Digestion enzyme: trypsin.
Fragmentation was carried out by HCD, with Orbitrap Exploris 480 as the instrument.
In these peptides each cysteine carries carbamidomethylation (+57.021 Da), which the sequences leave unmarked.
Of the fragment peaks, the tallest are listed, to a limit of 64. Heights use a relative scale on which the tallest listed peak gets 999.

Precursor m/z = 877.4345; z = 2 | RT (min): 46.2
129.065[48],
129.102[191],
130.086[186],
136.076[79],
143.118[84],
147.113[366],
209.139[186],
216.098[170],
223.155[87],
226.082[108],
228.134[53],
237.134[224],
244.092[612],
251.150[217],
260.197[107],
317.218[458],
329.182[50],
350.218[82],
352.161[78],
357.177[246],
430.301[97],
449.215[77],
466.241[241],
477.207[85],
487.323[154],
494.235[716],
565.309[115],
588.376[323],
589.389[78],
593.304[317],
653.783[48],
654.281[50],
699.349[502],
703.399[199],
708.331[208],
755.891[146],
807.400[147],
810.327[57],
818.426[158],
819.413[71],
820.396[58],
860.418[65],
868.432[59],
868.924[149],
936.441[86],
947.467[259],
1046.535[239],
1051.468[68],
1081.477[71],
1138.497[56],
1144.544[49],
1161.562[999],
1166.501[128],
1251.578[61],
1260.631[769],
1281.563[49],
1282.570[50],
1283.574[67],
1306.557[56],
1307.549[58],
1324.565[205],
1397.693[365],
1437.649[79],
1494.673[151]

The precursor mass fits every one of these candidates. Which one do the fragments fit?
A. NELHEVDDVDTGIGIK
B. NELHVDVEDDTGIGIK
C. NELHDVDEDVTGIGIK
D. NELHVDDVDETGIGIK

B, namely NELHVDVEDDTGIGIK. Series b and y, matched ions: 20 for A, 27 for B, 20 for C and 22 for D.

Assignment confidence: almost certain
Annotated peaks: {"1161.562": "y11", "1260.631": "y12", "494.235": "b4", "244.092": "b2", "699.349": "y13^2+", "317.218": "y3", "147.113": "y1", "1397.693": "y13", "588.376": "y6", "593.304": "b5", "947.467": "y9", "357.177": "b3", "466.241": "a4", "1046.535": "y10", "237.134": "int. HV", "251.150": "int. LH", "708.331": "b6", "1324.565": "b12", "703.399": "y7", "129.102": "y1-H2O", "130.086": "y1-NH3", "209.139": "int. HV-CO", "216.098": "a2", "818.426": "y8", "487.323": "y5", "1494.673": "b14", "868.924": "parent-NH3^2+", "807.400": "b7", "755.891": "y14^2+", "1166.501": "b10", "565.309": "a5", "226.082": "b2-H2O", "260.197": "y2", "430.301": "y4", "223.155": "int. LH-CO", "936.441": "b8", "477.207": "b4-NH3", "350.218": "int. LHV", "1437.649": "b13", "352.161": "int. HVD", "1051.468": "b9", "868.432": "parent-H2O^2+", "1307.549": "b12-NH3", "1306.557": "b12-H2O", "1138.497": "a10", "228.134": "int. GIG", "329.182": "a3", "654.281": "b12-H2O^2+ M+1", "1144.544": "y11-NH3", "653.783": "b12-H2O^2+"}